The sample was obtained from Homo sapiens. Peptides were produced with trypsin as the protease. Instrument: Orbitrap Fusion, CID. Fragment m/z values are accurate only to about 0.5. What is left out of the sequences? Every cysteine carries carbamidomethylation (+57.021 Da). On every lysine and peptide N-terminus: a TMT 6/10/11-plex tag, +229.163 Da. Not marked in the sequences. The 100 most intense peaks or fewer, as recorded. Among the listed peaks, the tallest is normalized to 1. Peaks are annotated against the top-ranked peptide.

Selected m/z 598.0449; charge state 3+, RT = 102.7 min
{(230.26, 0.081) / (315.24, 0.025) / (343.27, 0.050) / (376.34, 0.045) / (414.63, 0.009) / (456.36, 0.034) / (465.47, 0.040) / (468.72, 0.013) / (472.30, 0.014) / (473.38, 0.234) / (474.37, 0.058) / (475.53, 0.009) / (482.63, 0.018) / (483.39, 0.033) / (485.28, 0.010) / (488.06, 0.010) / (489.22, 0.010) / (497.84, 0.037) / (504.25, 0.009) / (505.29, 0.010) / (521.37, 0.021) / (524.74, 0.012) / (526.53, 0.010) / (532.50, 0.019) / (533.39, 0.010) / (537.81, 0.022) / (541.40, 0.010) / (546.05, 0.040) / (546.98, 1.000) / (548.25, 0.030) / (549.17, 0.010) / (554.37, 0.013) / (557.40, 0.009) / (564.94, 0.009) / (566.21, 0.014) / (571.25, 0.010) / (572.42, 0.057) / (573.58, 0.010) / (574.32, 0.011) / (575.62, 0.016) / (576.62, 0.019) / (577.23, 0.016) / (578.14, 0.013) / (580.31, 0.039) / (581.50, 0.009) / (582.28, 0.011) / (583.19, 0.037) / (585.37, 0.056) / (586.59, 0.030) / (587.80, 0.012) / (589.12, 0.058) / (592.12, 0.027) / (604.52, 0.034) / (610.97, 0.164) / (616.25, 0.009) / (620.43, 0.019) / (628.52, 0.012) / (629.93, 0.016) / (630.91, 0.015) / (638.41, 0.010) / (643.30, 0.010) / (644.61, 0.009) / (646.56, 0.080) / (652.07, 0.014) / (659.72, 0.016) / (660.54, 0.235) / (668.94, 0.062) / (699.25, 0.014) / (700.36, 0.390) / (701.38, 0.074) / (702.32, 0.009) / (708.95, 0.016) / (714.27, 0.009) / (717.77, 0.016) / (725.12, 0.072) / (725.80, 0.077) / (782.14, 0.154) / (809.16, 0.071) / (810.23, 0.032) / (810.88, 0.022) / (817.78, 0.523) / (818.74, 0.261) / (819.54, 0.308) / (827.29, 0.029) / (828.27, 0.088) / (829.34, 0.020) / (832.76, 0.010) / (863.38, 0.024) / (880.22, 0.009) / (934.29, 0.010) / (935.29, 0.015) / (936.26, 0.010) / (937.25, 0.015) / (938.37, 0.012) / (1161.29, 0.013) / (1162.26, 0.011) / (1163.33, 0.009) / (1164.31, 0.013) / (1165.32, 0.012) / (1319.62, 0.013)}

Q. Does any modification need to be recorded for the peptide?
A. No modification to report.

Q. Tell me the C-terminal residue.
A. Lysine, i.e. K.

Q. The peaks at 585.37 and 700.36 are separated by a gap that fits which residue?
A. Subtraction gives 114.99, which matches the residue mass of aspartate (D) (115.03).

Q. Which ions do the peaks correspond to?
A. y1 = 376.34, y2 = 473.38, y3 = 572.42, y4^2 = 465.47, y5^2 = 546.98, y6^2 = 604.52, y7^2 = 668.94, b1 = 343.27, b3 = 585.37, b4 = 700.36, b5 = 863.38, b6^2 = 610.97, b7^2 = 660.54, a1 = 315.24, precursor-H2O^3 = 592.12, y2 M+1 = 474.37, y3 M+1 = 573.58, b4 M+1 = 701.38

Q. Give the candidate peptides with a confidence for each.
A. LLEDYKVPK [almost certain, 99%]

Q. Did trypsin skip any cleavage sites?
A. 1 altogether: after K6.

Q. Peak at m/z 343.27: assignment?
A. The peak at m/z 343.27 comes from b1, that is, the first residue (L), charge 1+.

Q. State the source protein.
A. Bifunctional arginine demethylase and lysyl-hydroxylase JMJD6 (JMJD6, Q6NYC1), residues 146 to 154.